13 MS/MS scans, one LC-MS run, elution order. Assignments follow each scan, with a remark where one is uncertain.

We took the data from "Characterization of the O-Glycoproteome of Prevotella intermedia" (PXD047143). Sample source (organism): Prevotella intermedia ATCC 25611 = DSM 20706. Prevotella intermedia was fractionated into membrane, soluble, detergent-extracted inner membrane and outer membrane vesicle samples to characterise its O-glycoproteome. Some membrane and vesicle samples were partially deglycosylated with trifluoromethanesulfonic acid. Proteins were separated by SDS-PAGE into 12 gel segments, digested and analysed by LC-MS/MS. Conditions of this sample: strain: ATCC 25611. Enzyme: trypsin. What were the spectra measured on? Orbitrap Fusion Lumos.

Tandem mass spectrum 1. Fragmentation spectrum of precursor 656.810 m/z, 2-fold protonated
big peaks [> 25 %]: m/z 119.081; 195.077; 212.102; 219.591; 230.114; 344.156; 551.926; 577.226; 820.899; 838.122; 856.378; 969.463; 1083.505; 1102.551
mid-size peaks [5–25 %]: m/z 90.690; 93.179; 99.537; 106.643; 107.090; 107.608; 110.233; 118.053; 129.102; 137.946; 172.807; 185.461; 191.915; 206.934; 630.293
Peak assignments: 856.378: y7, 969.463: y8 +I, 1083.505: y9 +N, 230.114: b2 +TQ, 344.156: b3 +N, 129.102: y1-18, 212.102: b2-18
Candidates: {"TQNIQ(+0.98)DVNDHK": 0.35, "TQNIQDVN(+0.98)DHK": 0.35}

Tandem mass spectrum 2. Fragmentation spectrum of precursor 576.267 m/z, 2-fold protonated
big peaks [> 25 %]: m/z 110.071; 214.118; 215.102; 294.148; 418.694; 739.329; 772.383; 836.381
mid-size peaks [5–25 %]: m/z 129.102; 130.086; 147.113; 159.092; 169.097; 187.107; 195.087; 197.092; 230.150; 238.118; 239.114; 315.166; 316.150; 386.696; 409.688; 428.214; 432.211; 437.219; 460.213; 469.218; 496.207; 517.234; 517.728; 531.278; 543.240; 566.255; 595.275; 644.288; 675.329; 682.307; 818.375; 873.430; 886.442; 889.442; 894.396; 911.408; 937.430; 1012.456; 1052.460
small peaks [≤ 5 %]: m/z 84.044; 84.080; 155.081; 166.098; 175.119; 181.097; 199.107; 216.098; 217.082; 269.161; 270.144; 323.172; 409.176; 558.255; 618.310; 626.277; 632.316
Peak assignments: 147.113: y1 +K, 294.148: y2 +M(+15.99), 409.176: y3 +D, 496.207: y4 +S, 595.275: y5 +V, 682.307: y6 +S, 739.329: y7 +G, 836.381: y8 +P, 418.694: y8^2, 937.430: y9 +T, 469.218: y9^2, 1052.460: y10 +N(+0.98), 215.102: b2 +VN(+0.98), 316.150: b3 +T, 129.102: y1-18, 130.086: y1-17, 230.150: y2-64, 432.211: y4-64, 531.278: y5-64, 618.310: y6-64, 675.329: y7-64, 772.383: y8-64, 818.375: y8-18, 386.696: y8-64^2, 409.688: y8-18^2, 873.430: y9-64, 437.219: y9-64^2, 460.213: y9-18^2, 517.728: y10-18^2, 197.092: b2-18, 187.107: a2, 155.081: int PG, 181.097: int TP-18, 199.107: int TP, 217.082: int N(+0.98)T, 428.214: int PGSVS, 543.240: int PGSVSD, 84.080: immonium K-17
Candidates: {"VN(+0.98)TPGSVSDM(+15.99)K": 0.99}
Mods: deamidation on N2 and oxidation on M10 | Intensity explained: 71% | Bonds covered: 10 of 10

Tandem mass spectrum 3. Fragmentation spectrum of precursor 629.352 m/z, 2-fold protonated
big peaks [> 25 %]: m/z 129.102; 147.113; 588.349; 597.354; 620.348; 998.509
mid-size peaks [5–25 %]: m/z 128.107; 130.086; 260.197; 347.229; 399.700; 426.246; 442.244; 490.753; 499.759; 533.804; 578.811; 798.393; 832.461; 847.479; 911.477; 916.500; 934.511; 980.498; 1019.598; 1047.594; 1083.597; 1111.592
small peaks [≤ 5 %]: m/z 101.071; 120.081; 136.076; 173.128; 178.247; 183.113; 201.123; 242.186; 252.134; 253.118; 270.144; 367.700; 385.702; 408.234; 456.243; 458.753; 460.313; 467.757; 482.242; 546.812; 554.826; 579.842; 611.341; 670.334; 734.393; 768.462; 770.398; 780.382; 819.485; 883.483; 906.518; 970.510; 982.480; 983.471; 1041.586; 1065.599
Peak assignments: 147.113: y1 +K, 260.197: y2 +I, 347.229: y3 +S, 460.313: y4 +L, 832.461: y7 +PM(+15.99)Q, 270.144: b2 +(+42.01)-LN, 426.246: b3 +R, 670.334: b5 +PM(+15.99), 798.393: b6 +Q, 399.700: b6^2, 911.477: b7 +L, 456.243: b7^2, 998.509: b8 +S, 499.759: b8^2, 1111.592: b9 +I, 129.102: y1-18, 130.086: y1-17, 242.186: y2-18, 768.462: y7-64, 252.134: b2-18, 253.118: b2-17, 408.234: b3-18, 734.393: b6-64, 780.382: b6-18, 847.479: b7-64, 934.511: b8-64, 980.498: b8-18, 490.753: b8-18^2, 1047.594: b9-64, 128.107: a1, 770.398: a6, 883.483: a7, 970.510: a8, 1083.597: a9, 597.354: p-64^2, 620.348: p-18^2, 173.128: int LS-28, 183.113: int LS-18, 201.123: int LS, 101.071: immonium Q
Candidates: {"(+42.01)-LNRPM(+15.99)QLSIK": 0.70}

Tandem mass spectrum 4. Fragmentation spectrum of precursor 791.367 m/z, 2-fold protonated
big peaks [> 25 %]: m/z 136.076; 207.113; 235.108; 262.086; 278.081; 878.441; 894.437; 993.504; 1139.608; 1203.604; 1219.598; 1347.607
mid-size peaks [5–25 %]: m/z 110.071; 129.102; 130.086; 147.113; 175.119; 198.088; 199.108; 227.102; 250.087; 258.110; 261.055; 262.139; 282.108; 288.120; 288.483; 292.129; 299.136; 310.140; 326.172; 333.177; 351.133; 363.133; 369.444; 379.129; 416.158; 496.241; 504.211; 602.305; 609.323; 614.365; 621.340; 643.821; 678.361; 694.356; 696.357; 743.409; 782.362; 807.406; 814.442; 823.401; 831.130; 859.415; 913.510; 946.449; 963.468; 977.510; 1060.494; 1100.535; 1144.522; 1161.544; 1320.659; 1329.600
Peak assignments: 175.119: y1 +R, 694.356: y6, 823.401: y7 +E, 894.437: y8 +A, 993.504: y9 +V, 1219.598: y11 +PE, 1320.659: y12 +T, 262.086: b2 +M(+15.99)N, 363.133: b3 +T, 198.088: b2-64, 299.136: b3-64, 782.362: p-18^2, 258.110: int AEG, 326.172: int PEV
Candidates: {"M(+15.99)NTPEVAEGSM(+31.99)VLR": 0.85}
Mods: oxidation on M1 and dioxidation on M11 | Intensity explained: 29% | Bonds covered: 7 of 13

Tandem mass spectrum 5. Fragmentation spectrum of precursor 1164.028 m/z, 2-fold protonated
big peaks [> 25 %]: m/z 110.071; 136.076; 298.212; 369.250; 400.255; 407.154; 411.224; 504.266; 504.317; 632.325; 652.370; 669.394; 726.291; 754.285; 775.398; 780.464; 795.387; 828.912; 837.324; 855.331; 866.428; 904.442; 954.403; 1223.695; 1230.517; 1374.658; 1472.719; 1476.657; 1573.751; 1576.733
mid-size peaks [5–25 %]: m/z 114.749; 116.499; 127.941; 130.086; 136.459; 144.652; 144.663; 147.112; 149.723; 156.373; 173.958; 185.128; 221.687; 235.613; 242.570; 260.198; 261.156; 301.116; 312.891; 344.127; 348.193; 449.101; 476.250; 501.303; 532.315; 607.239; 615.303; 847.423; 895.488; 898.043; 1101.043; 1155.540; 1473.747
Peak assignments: 147.112: y1 +K, 411.224: y3 +YT, 652.370: y6 +GAL, 780.464: y7 +K, 895.488: y8 +D, 1472.719: y13, 1573.751: y14 +T, 344.127: b3 +C(+39.99)TV, 754.285: b7, 855.331: b8 +T, 954.403: b9 +V, 1230.517: b11 +FE, 130.086: y1-17, 847.423: y15-17^2, 837.324: b8-18, 726.291: a7, 348.193: int TVF, 110.071: immonium H, 136.076: immonium Y
Candidates: {"C(+39.99)TVESGHTVFESDDKGALYTK": 0.70}

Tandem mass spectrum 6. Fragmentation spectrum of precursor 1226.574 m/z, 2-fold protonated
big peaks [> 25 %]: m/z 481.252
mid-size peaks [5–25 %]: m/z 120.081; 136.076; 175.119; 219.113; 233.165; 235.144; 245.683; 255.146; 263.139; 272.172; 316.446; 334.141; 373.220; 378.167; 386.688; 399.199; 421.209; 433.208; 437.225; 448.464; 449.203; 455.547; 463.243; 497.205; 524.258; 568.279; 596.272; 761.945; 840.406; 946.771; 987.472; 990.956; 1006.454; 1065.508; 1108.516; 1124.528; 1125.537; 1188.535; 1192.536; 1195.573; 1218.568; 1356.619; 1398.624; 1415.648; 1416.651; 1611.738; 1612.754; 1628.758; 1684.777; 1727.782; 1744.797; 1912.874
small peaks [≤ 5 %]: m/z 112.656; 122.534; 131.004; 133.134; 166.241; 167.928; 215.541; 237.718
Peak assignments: 175.119: y1 +R, 272.172: y2 +P, 373.220: y3 +T, 1195.573: y10, 1415.648: y12 +GY, 1628.758: y15 +GGV, 263.139: b2 +YV, 378.167: b3 +D, 449.203: b4 +A, 596.272: b5 +F, 255.146: y2-17, 1398.624: y12-17, 1611.738: y15-17, 235.144: a2, 421.209: a4, 568.279: a5, 334.141: int DAF, 433.208: int VDAF, 120.081: immonium F, 136.076: immonium Y, 1416.651: y12+i, 1612.754: y15-17+i
Candidates: {"YVDAFIDGGVGYTHFNN(+0.98)AHTPR": 0.45, "YVDAFIDGGVGYTHFN(+0.98)NAHTPR": 0.35}

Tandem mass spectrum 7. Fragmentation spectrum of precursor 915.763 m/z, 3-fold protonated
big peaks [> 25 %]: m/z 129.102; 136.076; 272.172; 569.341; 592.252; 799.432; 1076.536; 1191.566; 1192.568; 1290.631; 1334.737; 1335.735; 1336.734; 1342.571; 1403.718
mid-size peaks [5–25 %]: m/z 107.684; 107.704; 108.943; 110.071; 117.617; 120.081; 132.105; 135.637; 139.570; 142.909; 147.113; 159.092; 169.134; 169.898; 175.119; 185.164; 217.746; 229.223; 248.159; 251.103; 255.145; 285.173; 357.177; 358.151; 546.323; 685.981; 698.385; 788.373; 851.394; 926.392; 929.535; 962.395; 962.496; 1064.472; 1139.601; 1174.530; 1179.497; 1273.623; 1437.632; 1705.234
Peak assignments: 175.119: y1 +R, 272.172: y2 +P, 569.341: y5 +PTV, 285.173: y5^2, 698.385: y6 +E, 799.432: y7 +T, 962.496: y8 +Y, 1076.536: y9 +N, 1191.566: y10 +D, 1290.631: y11 +V, 1403.718: y12 +L, 1179.497: b11, 1342.571: b12 +Y, 255.145: y2-17, 1174.530: y10-17, 1437.632: b13-18, 110.071: immonium H, 136.076: immonium Y, 1192.568: y10+i
Candidates: {"YHYATLSDGGNYLVDNYTEPTVPR": 0.55, "GYHYATLSGGGNYLVDNYTEPTVPR picked at isotope +1": 0.30}

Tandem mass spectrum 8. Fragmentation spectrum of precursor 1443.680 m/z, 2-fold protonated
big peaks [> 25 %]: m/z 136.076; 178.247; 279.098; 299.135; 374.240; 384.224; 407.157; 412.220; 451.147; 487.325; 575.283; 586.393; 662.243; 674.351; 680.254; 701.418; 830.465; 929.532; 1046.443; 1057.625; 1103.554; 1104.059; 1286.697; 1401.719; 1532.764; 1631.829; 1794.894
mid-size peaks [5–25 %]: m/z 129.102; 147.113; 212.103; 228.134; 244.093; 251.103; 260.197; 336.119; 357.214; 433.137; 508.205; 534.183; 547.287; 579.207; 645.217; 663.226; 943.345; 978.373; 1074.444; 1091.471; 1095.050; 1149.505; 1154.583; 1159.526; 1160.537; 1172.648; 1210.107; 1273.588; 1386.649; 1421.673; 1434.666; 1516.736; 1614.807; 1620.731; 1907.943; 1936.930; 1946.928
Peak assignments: 147.113: y1 +K, 260.197: y2 +I, 374.240: y3 +N, 487.325: y4 +L, 586.393: y5 +V, 701.418: y6 +D, 830.465: y7 +E, 929.532: y8 +V, 1057.625: y9 +K, 1172.648: y10 +D, 1286.697: y11 +N, 1401.719: y12 +D, 1532.764: y13 +M, 1631.829: y14 +V, 1794.894: y15 +Y, 1103.554: y19^2, 336.119: b3 +GDY, 451.147: b4 +D, 579.207: b5 +Q, 680.254: b6 +T, 978.373: b9 +PSN, 1091.471: b10 +L, 129.102: y1-18, 357.214: y3-17, 1614.807: y14-17, 1095.050: y19-17^2, 433.137: b4-18, 662.243: b6-18, 663.226: b6-17, 1074.444: b10-17, 1434.666: p-17^2, 228.134: int NL, 244.093: int DQ, 251.103: int DY-28, 279.098: int DY, 299.135: int PSN, 407.157: int YDQ, 412.220: int PSNL, 508.205: int YDQT, 575.283: int PSNLY, 674.351: int PSNLYV, 136.076: immonium Y, 1104.059: y19^2+i
Candidates: {"GDYDQTPSNLYVMDNDKVEDVLNIK picked at isotope +1": 0.99}
Mods: none | Intensity explained: 80% | Bonds covered: 20 of 24

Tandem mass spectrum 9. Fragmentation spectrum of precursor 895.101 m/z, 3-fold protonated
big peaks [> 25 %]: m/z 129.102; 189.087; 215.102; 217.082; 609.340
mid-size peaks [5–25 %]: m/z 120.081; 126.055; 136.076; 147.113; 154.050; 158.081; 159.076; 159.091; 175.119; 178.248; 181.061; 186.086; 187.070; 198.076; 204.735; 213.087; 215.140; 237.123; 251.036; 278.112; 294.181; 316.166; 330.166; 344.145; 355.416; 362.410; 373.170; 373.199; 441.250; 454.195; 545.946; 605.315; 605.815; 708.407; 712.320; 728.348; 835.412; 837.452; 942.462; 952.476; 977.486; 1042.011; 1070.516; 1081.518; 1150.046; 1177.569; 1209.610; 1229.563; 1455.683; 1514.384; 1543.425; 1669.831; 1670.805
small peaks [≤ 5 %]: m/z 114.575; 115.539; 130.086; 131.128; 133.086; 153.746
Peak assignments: no assignments
Candidates: no peptide assigned

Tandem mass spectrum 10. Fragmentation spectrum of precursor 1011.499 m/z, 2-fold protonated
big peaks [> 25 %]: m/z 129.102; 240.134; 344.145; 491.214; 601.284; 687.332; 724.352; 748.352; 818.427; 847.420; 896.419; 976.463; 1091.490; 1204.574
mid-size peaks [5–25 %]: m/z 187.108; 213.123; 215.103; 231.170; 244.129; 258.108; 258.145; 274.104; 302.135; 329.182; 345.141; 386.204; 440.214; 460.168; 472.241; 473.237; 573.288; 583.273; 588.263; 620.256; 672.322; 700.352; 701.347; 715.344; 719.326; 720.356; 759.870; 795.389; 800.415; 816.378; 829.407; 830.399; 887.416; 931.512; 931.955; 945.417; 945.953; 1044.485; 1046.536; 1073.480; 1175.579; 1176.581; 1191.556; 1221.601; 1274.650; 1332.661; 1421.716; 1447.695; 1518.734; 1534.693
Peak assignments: 231.170: y2 +VL, 818.427: y8, 931.512: y9 +I, 1046.536: y10 +D, 1175.579: y11 +E, 1274.650: y12 +V, 1421.716: y13 +F, 258.145: b2 +KE, 329.182: b3 +A, 472.241: b4 +E(+14.02), 601.284: b5 +E, 748.352: b6 +F, 847.420: b7 +V, 976.463: b8 +E, 1091.490: b9 +D, 1204.574: b10 +I, 1332.661: b11 +K, 1447.695: b12 +D, 724.352: b12^2, 1518.734: b13 +A, 759.870: b13^2, 795.389: b14^2 +A, 896.419: b16^2 +SD, 945.953: b17^2 +V, 672.322: y7-18, 800.415: y8-18, 240.134: b2-18, 583.273: b5-18, 829.407: b7-18, 830.399: b7-17, 1073.480: b9-18, 715.344: b12-18^2, 887.416: b16-18^2, 573.288: a5, 720.356: a6, 1176.581: a10, 187.108: int AE(+14.02)-28, 215.103: int AE(+14.02), 244.129: int KD, 258.108: int DAA, 274.104: int ASD, 302.135: int SDV, 344.145: int EAE(+14.02), 345.141: int DAAS, 386.204: int KDAA, 491.214: int AE(+14.02)EF
Candidates: {"KEAE(+14.02)EFVEDIKDAASDVL": 0.75, "KEAEE(+14.02)FVEDIKDAASDVL": 0.15}
Protein's organism: Prevotella intermedia

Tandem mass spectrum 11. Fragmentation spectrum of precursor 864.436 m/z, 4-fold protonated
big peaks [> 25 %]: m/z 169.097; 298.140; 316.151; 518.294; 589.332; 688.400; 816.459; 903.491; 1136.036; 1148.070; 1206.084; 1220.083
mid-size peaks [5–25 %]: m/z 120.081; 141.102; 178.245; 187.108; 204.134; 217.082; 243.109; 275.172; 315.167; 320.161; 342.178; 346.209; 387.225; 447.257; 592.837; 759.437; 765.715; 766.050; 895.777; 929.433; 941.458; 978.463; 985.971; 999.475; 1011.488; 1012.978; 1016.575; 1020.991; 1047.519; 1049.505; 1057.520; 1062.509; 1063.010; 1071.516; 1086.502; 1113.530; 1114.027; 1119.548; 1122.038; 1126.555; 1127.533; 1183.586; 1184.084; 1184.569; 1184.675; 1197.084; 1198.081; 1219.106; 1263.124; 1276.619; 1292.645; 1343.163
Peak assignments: 204.134: y2 +GK, 275.172: y3 +A, 346.209: y4 +A, 447.257: y5 +T, 518.294: y6 +A, 589.332: y7 +A, 688.400: y8 +V, 759.437: y9 +A, 816.459: y10 +G, 903.491: y11 +S, 1016.575: y12 +L, 1184.675: y14 +PA, 592.837: y14^2, 1148.070: y25^2, 1183.586: y26^2 +A, 1219.106: y27^2 +A, 1292.645: y28^2 +F, 1343.163: y29^2 +T, 187.108: b2 +VS, 316.151: b3 +E, 169.097: b2-18, 298.140: b3-18, 217.082: int SE, 243.109: int NQ, 315.167: int SGAV, 320.161: int TFA, 342.178: int VNQ, 120.081: immonium F, 1184.084: y26^2+i
Candidates: {"VSEVNQITFAAPAFVQATGATEPALSGAVAATAAGK plus a potassium ion in place of a proton (+37.956 Da), site not determined": 0.90}

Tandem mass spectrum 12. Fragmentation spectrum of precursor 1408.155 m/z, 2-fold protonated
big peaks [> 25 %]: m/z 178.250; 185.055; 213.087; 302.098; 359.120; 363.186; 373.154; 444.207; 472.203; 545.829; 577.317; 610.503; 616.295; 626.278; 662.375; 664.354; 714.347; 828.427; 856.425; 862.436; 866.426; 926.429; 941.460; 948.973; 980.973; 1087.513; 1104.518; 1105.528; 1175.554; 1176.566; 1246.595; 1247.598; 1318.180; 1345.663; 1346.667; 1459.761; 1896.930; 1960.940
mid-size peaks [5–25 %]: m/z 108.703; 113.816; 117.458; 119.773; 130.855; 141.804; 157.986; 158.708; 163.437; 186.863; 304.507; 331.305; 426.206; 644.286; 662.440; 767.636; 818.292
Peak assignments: 363.186: y3 +TDK, 577.317: y5 +TL, 664.354: y6 +S, 941.460: y8 +NY, 1104.518: y9 +Y, 1175.554: y10 +A, 1246.595: y11 +A, 1345.663: y12 +V, 302.098: b3 +N(+0.98)DA, 359.120: b4 +G, 472.203: b5 +I, 644.286: b7 +AT, 626.278: b7-18, 444.207: a5, 616.295: a7, 373.154: int PGAM(+15.99), 1105.528: y9+i, 1176.566: y10+i, 1247.598: y11+i, 1346.667: y12+i
Candidates: {"N(+0.98)DAGIATPDPGAM(+15.99)ELVAAYNYSTLTDK": 0.75, "N(+0.98)DAGIATPDP(+15.99)GAMELVAAYNYSTLTDK": 0.10}

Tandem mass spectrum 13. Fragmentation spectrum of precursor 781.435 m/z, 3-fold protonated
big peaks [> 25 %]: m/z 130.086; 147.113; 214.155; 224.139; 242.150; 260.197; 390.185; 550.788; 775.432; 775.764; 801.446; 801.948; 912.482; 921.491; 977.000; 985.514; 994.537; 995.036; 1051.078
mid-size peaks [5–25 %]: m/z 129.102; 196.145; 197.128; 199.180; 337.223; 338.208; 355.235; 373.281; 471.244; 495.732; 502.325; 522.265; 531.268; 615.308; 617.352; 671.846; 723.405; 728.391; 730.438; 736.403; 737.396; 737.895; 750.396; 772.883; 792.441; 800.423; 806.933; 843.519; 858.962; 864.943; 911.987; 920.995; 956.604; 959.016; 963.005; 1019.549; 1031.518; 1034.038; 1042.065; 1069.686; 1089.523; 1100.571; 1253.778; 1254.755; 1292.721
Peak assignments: 147.113: y1 +K, 260.197: y2 +L, 373.281: y3 +I, 502.325: y4 +E, 617.352: y5 +D, 730.438: y6 +L, 843.519: y7 +I, 956.604: y8 +I, 1069.686: y9 +L, 1253.778: y11 +PS, 858.962: y15^2, 959.016: y17^2 +SL, 994.537: y18^2 +A, 1051.078: y19^2 +I, 242.150: b2 +QL, 355.235: b3 +I, 1089.523: b10, 129.102: y1-18, 130.086: y1-17, 1042.065: y19-18^2, 224.139: b2-18, 337.223: b3-18, 338.208: b3-17, 214.155: a2, 775.432: p-18^3, 775.764: p-17^3, 197.128: int VP, 471.244: int ILDE, 995.036: y18^2+i
Candidates: {"QLIASLDPNVPSLIILDEILK, carrying a calcium ion in place of two protons (+37.947 Da) at an undetermined site": 0.90}